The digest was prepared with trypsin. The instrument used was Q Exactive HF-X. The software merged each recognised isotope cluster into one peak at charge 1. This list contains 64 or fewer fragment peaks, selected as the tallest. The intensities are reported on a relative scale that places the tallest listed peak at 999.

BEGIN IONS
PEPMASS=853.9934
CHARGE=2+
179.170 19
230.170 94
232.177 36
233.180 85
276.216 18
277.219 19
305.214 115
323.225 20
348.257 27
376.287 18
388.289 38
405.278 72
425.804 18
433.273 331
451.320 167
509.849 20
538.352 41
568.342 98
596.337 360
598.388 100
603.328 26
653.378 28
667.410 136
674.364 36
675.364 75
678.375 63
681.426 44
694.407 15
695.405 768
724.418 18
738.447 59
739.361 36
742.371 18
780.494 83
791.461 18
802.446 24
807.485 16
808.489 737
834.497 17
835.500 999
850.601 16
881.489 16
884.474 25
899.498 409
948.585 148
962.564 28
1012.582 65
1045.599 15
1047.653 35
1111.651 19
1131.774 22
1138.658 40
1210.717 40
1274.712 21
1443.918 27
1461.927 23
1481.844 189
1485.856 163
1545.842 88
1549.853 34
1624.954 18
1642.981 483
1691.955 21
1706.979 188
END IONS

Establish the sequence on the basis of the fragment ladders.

The precursor ion at m/z 853.9934 carries charge 2+, so its neutral mass is 1705.972 Da.

y ladder from the C-terminus, baseline water + proton = 19.018:
y1 451.320: +432.302 = K(+304.21)
y2 598.388: +147.068 = F
y4 802.446: +204.058 = tentatively G + M(+15.99), order unknown
y5 899.498: +97.052 = P
y6 1012.582: +113.084 = L/I
y7 1111.651: +99.069 = V
y8 1274.712: +163.061 = Y
MH+ - last y ion: 432.27 = Q with the terminal +304.21

The b-ion series, read from the N-terminus, with a start of 1.007 (one proton):
b1 433.273: +432.266 = Q with the terminal +304.21
b2 596.337: +163.064 = Y
b3 695.405: +99.068 = V
b4 808.489: +113.084 = L/I
b6 962.564: +154.075 = tentatively G + P, order unknown
What is left from the last b ion to MH+ less water: 726.40 = residues left unassigned

Joining the ladders at b 962.564 and y 802.446: 57.02 = G
Joining the ladders at b 962.564 and y 598.388: 147.03 = M(+15.99)

We match the spectrum to (tmtpro)-QYVIPGM(ox)FK(tmtpro), calculated mass 1705.972 Da. The ladders do not distinguish L from I.

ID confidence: very strong
Explained peaks:
305.214: cleaved tag
405.278: a1
433.273: b1
451.320: y1
568.342: a2
596.337: b2
598.388: y2
667.410: a3
678.375: b3-NH3
681.426: y3-CH4SO
695.405: b3
738.447: y4-CH4SO
780.494: a4
791.461: b4-NH3
802.446: y4
808.489: b4
835.500: y5-CH4SO
899.498: y5
948.585: y6-CH4SO
962.564: b6
1012.582: y6
1045.599: b7-CH4SO
1047.653: y7-CH4SO
1111.651: y7
1210.717: y8-CH4SO
1274.712: y8
1706.979: prec